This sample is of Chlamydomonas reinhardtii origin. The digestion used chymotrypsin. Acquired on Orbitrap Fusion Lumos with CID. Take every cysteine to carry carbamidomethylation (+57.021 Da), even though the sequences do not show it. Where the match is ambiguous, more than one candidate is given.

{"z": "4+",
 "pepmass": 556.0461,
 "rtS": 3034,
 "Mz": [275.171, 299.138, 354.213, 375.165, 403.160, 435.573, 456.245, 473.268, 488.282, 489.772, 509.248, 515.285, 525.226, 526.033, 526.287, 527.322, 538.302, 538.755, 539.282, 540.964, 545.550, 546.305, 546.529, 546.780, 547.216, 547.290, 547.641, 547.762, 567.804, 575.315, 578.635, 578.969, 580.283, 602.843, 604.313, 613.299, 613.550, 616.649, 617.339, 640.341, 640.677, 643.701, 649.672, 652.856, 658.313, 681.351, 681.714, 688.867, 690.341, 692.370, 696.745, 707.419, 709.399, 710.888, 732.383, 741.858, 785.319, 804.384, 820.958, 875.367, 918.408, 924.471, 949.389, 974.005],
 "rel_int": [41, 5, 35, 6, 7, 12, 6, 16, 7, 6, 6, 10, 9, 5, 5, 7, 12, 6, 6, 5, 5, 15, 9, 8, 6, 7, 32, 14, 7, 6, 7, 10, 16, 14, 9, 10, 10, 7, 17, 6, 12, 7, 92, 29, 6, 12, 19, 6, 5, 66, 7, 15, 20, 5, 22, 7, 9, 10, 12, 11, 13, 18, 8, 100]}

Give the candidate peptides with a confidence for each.
1) HGRQNTLLDVVAINDSGGVKQ (prob. 0.99)

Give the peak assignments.
y2 (275.171), b12^3+ (435.573), b13^3+ (473.268), y5 (488.282), b10^2+ (567.804), y6 (575.315), b16^3+ (578.635), b16^3+ 13C (578.969), b18^3+ (616.649), b11^2+ (617.339), b19^3+ (649.672), b12^2+ (652.856), y7 (690.341), b20^3+ (692.370), b13^2+ (709.399), y8 (804.384), b18^2+ (924.471), b19^2+ (974.005)

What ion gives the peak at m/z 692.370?
m/z 692.370: b20^3+, the first 20 residues (HGRQNTLLDVVAINDSGGVK), charge 3+.

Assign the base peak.
The annotation at m/z 974.005 is b19^2+, which stands for the first 19 residues (HGRQNTLLDVVAINDSGGV), charge 2+.

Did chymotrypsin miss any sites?
2, on the C-terminal side of L7 and L8.

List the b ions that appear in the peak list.
b10, b11, b12, b13, b16, b18, b19 and b20.